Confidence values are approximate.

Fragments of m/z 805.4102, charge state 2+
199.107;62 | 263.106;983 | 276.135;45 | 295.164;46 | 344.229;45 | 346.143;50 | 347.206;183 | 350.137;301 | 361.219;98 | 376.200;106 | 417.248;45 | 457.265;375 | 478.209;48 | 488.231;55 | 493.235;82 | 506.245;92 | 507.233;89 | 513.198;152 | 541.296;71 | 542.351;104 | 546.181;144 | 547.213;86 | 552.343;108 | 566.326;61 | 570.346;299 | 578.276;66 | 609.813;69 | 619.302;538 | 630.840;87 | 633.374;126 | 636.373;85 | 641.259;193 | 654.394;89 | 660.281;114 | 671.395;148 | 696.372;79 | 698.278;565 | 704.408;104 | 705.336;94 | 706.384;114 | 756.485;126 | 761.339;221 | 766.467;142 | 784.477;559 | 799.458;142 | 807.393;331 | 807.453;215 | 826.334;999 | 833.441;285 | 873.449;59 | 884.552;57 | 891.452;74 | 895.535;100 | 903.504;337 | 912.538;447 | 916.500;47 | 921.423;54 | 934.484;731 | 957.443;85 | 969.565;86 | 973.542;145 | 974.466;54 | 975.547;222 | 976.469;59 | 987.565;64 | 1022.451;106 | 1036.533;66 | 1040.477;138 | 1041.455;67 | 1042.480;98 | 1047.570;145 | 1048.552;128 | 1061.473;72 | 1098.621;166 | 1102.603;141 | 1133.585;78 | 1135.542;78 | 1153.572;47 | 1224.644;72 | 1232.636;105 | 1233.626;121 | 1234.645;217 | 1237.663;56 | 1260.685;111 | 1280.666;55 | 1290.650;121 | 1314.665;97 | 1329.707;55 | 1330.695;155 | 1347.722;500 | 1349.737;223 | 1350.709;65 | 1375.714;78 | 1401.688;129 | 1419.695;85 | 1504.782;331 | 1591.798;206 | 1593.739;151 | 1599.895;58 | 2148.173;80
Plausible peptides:
1) LTELLK(+86.04)QGQYSPM(+15.99) 90%
PTMs: hydroxyisobutyrylation on K6 and oxidation on M13
Formula: C71H116N16O24S
Calculated mass: 1608.8069 Da
Precursor mass error: -0.7 ppm
Intensity explained: 42%
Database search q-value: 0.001
Protein's organism: Mus musculus
Observed mass: 1608.806 Da
Fragment annotation:
263.106: y2
350.137: y3
513.198: y4
641.259: y5
698.278: y6
826.334: y7
1040.477: y8
1153.572: y9
457.265: b4
570.346: b5
784.477: b6
912.538: b7
969.565: b8
1260.685: b10
630.840: b10(2+)
1347.722: b11
199.107: y2-CH4SO
976.469: y8-CH4SO
1022.451: y8-H2O
1135.542: y9-H2O
552.343: b5-H2O
766.467: b6-H2O
1329.707: b11-H2O
1330.695: b11-NH3
542.351: a5
756.485: a6

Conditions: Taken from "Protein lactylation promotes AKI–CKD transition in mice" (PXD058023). The sample was taken from Mus musculus. Recorded for this sample: material: kidney. Digestion was done with trypsin. Mass spectrometer: timsTOF Pro. Peaks come from MaxQuant's processed lists, in which most multiply charged fragments are given as 1+.